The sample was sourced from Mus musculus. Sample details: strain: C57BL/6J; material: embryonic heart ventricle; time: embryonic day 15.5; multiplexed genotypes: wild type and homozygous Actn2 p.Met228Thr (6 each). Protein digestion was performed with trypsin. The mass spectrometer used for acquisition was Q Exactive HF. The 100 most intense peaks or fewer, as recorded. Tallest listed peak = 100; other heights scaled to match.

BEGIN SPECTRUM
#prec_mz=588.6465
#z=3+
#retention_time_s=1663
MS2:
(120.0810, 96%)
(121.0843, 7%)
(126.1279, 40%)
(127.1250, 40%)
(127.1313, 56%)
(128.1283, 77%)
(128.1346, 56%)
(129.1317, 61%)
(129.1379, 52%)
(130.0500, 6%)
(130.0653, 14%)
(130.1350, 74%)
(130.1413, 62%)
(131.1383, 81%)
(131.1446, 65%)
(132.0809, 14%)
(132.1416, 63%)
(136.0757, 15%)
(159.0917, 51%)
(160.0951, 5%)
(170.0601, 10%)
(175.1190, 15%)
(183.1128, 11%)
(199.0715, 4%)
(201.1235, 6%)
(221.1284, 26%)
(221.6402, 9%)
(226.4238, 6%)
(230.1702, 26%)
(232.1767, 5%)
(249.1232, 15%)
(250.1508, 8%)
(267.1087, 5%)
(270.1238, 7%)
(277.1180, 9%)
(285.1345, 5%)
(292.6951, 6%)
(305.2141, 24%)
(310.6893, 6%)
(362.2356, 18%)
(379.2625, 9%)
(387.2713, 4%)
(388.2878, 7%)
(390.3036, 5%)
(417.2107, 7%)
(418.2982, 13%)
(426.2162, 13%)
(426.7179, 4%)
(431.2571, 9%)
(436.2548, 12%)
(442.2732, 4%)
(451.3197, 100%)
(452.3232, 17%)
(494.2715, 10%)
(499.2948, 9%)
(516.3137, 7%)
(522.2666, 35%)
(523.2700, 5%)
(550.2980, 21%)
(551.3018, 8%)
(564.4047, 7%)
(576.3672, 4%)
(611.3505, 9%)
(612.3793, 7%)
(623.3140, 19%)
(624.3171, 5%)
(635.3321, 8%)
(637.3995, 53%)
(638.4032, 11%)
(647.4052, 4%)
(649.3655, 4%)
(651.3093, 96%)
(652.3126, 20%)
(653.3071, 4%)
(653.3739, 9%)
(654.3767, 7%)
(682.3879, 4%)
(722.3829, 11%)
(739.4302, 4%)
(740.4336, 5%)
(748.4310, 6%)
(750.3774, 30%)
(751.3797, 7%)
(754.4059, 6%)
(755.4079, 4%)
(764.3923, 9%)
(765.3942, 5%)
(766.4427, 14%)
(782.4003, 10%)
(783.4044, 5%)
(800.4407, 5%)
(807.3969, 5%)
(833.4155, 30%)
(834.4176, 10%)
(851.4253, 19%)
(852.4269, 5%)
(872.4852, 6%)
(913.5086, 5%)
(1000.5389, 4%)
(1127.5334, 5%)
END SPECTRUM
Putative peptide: (+304.21)-GC(+57.02)EVTFEWK(+304.21)
Certainty: very strong, 99%
Runners-up: nothing close
Elemental formula: C68[13C]14H124N14[15N]4O22S | Calculated monoisotopic mass: 1762.9209 Da | Intensity explained: 78% | Cleavages seen: 8 of 8 | From protein: Cation-independent mannose-6-phosphate receptor (Igf2r, Q07113) | Measured neutral mass: 1762.918 Da
Identified fragments: 120.0810 -> Imm-F; 121.0843 -> Imm-F isotope; 126.1279 -> tag reporter; 127.1250 -> tag reporter; 127.1313 -> tag reporter; 128.1283 -> tag reporter; 128.1346 -> tag reporter; 129.1317 -> tag reporter; 129.1379 -> tag reporter; 130.1350 -> tag reporter; 130.1413 -> tag reporter; 131.1383 -> tag reporter; 131.1446 -> tag reporter; 132.1416 -> tag reporter; 159.0917 -> Imm-W; 160.0951 -> Imm-W isotope; 183.1128 -> internal VT-H2O; 201.1235 -> internal VT; 221.1284 -> internal TF-CO; 249.1232 -> internal TF; 277.1180 -> internal FE; 305.2141 -> intact tag; 310.6893 -> y2-NH3(2+); 362.2356 -> b1; 451.3197 -> y1; 452.3232 -> y1 isotope; 494.2715 -> a2; 522.2666 -> b2; 523.2700 -> b2 isotope; 623.3140 -> a3; 624.3171 -> a3 isotope; 637.3995 -> y2; 638.4032 -> y2 isotope; 651.3093 -> b3; 652.3126 -> b3 isotope; 722.3829 -> a4; 748.4310 -> y3-H2O; 750.3774 -> b4; 751.3797 -> b4 isotope; 766.4427 -> y3; 833.4155 -> b5-H2O; 834.4176 -> b5-H2O isotope; 851.4253 -> b5; 852.4269 -> b5 isotope; 913.5086 -> y4; 1127.5334 -> b7